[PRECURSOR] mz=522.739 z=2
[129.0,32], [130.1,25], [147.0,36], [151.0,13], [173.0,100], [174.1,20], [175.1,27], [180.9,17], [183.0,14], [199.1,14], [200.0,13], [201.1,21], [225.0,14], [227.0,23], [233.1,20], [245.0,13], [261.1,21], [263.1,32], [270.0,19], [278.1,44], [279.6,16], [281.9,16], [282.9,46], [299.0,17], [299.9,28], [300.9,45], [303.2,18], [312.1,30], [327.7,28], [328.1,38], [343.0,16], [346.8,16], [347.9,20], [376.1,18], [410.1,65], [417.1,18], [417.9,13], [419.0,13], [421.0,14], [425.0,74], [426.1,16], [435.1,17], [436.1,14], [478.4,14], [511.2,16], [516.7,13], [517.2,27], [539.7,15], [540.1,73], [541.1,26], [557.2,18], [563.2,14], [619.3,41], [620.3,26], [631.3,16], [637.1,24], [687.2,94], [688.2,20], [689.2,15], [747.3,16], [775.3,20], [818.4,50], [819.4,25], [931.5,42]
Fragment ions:
147.0 y1
278.1 y2
425.0 y3
540.1 y4
687.2 y5
245.0 b2
129.0 y1-H2O
227.0 b2-H2O
426.1 y3 iso1
541.1 y4 iso1
688.2 y5 iso1
First choice: EDIFDFMK (near certain, 99%)
Monoisotopic mass: 1043.4634 Da
Cleavages seen: 6 of 7
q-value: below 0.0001
Protein: Sulfite reductase [ferredoxin] (Tery_3544, Q10YP3)
Location: 297-304
Measured neutral mass: 1043.463 Da
Order taken from the database: E1-D2

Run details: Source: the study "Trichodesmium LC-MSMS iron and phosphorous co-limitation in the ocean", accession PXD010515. The sample comes from Trichodesmium erythraeum IMS101. Sample details: strain: IMS101. Digest: trypsin. Recorded on Orbitrap Fusion. Expect fragment mass errors of up to 0.5 m/z.